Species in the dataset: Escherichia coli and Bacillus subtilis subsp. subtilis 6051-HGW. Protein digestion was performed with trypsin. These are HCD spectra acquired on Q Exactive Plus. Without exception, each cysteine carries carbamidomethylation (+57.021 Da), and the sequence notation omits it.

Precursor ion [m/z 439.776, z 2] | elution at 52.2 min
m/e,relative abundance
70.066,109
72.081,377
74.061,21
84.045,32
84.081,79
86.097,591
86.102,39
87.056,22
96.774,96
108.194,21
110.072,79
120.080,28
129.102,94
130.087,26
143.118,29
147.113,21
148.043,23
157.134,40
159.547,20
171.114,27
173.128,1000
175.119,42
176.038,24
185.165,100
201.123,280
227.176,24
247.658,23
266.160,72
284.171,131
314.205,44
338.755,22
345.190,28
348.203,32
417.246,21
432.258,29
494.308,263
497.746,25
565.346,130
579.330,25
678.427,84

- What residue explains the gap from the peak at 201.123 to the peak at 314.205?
  Here the gap is 113.082, a match for leucine or isoleucine (L/I) with its residue mass of 113.084.

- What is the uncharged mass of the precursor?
  877.537 Da; that is (m/z − 1.00728) times 2.

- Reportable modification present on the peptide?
  None.

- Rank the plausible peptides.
  SLLAPLHK
Conf.: high

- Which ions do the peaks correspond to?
  y1+ = 147.113 | y2+ = 284.171 | y4+ = 494.308 | y4++ = 247.658 | y5+ = 565.346 | y6+ = 678.427 | b2+ = 201.123 | b3+ = 314.205 | y1-H2O+ = 129.102 | y1-NH3+ = 130.087 | y2-H2O+ = 266.160 | a2+ = 173.128 | int(LL) = 227.176 | int(PLH) = 348.203 | imm(P) = 70.066 | imm(K-NH3) = 84.081 | imm(L/I) = 86.097 | imm(H) = 110.072

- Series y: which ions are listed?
  y1, y2, y4, y5 and y6.

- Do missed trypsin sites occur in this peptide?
  No site was missed.

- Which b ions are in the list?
  b2 and b3.